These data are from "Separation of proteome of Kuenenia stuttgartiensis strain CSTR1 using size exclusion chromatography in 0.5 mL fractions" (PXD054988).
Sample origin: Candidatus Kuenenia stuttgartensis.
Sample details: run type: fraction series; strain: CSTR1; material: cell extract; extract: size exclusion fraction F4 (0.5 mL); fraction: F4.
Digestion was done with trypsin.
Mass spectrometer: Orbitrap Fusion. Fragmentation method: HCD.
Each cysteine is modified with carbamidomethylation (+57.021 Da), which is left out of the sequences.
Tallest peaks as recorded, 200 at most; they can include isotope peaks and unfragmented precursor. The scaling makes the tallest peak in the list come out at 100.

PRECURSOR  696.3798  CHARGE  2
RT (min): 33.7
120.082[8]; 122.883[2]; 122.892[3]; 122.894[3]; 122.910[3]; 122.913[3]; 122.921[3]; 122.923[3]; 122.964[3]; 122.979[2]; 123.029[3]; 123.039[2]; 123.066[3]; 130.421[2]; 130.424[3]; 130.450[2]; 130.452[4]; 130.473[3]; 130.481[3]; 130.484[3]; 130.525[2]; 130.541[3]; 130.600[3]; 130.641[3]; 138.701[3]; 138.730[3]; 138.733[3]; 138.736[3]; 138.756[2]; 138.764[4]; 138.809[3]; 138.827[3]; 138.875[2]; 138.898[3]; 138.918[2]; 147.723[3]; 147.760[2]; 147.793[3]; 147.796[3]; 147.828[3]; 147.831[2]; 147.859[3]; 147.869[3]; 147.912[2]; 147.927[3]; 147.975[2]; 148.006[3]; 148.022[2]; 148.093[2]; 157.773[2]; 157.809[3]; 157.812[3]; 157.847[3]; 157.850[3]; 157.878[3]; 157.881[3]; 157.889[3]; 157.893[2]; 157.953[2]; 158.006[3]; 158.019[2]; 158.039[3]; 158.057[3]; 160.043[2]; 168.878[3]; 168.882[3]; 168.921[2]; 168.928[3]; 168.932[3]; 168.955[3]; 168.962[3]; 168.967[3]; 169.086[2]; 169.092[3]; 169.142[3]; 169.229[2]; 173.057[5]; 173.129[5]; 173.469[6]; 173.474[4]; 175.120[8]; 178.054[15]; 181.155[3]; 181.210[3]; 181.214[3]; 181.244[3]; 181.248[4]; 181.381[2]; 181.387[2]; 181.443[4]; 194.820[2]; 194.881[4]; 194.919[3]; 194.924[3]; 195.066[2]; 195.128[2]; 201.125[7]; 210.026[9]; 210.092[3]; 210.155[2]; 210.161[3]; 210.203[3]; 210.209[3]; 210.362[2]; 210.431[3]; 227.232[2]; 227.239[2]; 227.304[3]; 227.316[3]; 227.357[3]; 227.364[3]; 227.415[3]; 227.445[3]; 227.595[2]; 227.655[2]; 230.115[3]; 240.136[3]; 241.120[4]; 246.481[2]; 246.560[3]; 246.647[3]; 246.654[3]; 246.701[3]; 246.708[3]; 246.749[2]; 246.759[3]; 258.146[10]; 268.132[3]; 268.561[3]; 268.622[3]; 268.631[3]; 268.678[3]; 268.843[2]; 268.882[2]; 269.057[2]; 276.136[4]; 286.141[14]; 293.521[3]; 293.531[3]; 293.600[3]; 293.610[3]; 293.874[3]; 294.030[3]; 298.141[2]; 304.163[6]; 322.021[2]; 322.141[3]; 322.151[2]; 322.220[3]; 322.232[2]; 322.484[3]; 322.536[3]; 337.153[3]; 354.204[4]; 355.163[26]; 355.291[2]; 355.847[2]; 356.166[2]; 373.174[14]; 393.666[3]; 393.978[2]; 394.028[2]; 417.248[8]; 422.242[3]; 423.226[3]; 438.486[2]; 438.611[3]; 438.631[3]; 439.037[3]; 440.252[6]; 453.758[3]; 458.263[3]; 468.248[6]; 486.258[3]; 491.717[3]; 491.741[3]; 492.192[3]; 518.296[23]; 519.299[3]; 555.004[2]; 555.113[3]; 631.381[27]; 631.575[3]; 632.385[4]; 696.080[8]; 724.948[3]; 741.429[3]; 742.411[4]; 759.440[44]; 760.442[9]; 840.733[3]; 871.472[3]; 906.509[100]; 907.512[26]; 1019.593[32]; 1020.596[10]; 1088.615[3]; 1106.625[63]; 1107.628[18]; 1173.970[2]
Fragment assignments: 175.120 -> y1; 304.163 -> y2; 417.248 -> y3; 518.296 -> y4; 631.381 -> y5; 759.440 -> y6; 906.509 -> y7; 453.758 -> y7++; 1019.593 -> y8; 1106.625 -> y9; 173.057 -> b2; 286.141 -> b3; 373.174 -> b4; 486.258 -> b5; 741.429 -> y6-H2O; 742.411 -> y6-NH3; 268.132 -> b3-H2O; 355.163 -> b4-H2O; 468.248 -> b5-H2O; 258.146 -> a3; 458.263 -> a5; 173.129 -> int. LS-CO; 201.125 -> int. LS; 276.136 -> int. FQ; 120.082 -> F immonium; 356.166 -> b4-H2O M+1; 519.299 -> y4 M+1; 632.385 -> y5 M+1; 760.442 -> y6 M+1; 907.512 -> y7 M+1; 1020.596 -> y8 M+1; 1107.628 -> y9 M+1
Putative peptide: DGLSLFQLTIER, probability 99%
PTMs: none
Mass error: -0.4 ppm
Explained intensity: 50%
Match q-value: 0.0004
From protein: mannose-1-phosphate guanylyltransferase (cpsB, A0A2C9CKK9)
Position in protein: 46-57
Species: Kuenenia stuttgartiensis
Residues whose order the peaks leave open: D1-G2